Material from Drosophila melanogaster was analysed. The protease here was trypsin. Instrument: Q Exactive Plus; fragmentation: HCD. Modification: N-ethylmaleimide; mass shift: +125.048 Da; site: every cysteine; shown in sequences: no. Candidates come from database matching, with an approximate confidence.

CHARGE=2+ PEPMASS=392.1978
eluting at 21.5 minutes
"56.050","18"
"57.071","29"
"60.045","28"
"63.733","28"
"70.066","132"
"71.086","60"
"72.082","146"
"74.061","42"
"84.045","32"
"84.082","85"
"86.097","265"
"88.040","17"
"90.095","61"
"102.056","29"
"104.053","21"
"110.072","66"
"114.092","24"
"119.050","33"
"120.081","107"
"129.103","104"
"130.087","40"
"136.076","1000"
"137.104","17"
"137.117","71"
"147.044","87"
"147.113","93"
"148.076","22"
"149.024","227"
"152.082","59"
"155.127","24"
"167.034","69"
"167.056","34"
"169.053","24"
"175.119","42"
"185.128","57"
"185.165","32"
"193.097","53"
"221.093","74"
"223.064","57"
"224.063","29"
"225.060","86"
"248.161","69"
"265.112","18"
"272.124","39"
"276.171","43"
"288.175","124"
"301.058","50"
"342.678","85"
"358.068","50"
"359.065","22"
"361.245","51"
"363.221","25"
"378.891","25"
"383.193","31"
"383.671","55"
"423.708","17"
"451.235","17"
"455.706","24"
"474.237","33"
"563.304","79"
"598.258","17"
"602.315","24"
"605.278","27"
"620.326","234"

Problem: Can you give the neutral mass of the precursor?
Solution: 782.381 Da, obtained as 2 × (m/z − 1.00728).

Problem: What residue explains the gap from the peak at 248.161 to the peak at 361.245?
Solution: The separation is 113.084, consistent with leucine or isoleucine (L/I) at residue mass 113.084.

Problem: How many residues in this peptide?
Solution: 7 residues in total.

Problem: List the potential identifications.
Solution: YGSDLTK, near certain

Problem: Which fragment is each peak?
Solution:
136.076,imm Y
86.097,imm L/I
620.326,y6
129.103,y1-H2O
147.113,y1
84.082,imm K-NH3
563.304,y5
221.093,b2
248.161,y2
193.097,a2
361.245,y3
74.061,imm T
130.087,y1-NH3
383.193,precursor-H2O 2+
60.045,imm S
602.315,y6-H2O
88.040,imm D

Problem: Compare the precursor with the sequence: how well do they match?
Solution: Expected m/z 392.1978; deviation 0.0 ppm.

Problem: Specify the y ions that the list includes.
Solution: y1, y2, y3, y5 and y6.

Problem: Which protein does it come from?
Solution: Nucleosomal histone kinase 1 (ball, Q7KRY6), residues 140 to 146.

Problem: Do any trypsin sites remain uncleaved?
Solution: None present.